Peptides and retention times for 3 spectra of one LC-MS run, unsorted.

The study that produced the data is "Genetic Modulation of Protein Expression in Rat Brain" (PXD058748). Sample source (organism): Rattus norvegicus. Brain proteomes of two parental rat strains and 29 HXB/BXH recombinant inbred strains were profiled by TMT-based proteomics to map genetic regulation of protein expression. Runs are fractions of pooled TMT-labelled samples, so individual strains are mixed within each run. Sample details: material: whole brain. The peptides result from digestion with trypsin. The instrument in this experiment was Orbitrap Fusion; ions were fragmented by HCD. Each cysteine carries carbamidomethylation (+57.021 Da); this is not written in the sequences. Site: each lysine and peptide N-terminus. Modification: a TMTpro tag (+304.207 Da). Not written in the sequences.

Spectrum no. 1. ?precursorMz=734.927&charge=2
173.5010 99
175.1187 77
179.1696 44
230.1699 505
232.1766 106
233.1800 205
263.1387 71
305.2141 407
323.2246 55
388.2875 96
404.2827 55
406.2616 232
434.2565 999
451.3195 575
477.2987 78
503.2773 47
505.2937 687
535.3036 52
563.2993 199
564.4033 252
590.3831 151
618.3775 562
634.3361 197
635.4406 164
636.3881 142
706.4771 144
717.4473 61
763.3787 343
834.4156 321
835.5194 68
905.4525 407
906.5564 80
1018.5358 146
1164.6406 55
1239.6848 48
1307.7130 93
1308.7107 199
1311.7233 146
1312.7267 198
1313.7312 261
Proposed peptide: EEAEAALK (high, 99%)
Peaks accounted for: 305.2141 is tag ion, 406.2616 is a1, 434.2565 is b1, 451.3195 is y1, 535.3036 is a2, 563.2993 is b2, 564.4033 is y2, 634.3361 is b3, 635.4406 is y3, 706.4771 is y4, 763.3787 is b4, 834.4156 is b5, 835.5194 is y5, 905.4525 is b6, 906.5564 is y6, 1018.5358 is b7
Recorded at 34.7 min

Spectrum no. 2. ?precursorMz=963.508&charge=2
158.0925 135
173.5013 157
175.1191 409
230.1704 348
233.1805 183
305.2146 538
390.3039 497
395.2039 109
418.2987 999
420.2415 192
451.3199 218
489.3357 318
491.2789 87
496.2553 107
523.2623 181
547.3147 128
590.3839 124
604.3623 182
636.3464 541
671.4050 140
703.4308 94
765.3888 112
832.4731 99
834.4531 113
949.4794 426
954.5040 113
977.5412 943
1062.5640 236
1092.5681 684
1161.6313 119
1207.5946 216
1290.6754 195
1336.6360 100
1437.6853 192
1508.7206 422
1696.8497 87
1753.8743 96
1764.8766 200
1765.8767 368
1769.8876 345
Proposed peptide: IATEDDLVEIQGYR (high, 99%)
Peaks accounted for: 158.0925 is y1-NH3, 175.1191 is y1, 305.2146 is tag ion, 390.3039 is a1, 395.2039 is y3, 418.2987 is b1, 489.3357 is b2, 523.2623 is y4, 590.3839 is b3, 636.3464 is y5, 765.3888 is y6, 834.4531 is b5, 949.4794 is b6, 954.5040 is prec-H2O(2+), 977.5412 is y8, 1062.5640 is b7, 1092.5681 is y9, 1161.6313 is b8, 1207.5946 is y10, 1290.6754 is b9, 1336.6360 is y11, 1437.6853 is y12, 1508.7206 is y13
Recorded at 72.9 min

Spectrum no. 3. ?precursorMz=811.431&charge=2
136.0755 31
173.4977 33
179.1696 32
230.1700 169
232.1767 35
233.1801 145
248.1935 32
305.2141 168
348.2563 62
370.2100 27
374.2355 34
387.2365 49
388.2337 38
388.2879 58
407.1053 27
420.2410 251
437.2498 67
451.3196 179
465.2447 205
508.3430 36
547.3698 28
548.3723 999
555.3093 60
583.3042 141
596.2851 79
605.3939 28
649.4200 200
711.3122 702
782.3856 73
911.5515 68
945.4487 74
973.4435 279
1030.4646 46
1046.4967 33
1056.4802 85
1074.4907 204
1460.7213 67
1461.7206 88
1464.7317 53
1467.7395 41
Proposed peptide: CMDVYTPK (high, 99%)
Peaks accounted for: 136.0755 is imm Y, 305.2141 is tag ion, 437.2498 is a1, 451.3196 is y1, 465.2447 is b1, 548.3723 is y2, 596.2851 is b2, 649.4200 is y3, 711.3122 is b3, 911.5515 is y5, 945.4487 is a5, 973.4435 is b5, 1046.4967 is a6, 1056.4802 is b6-H2O, 1074.4907 is b6
Recorded at 45.1 min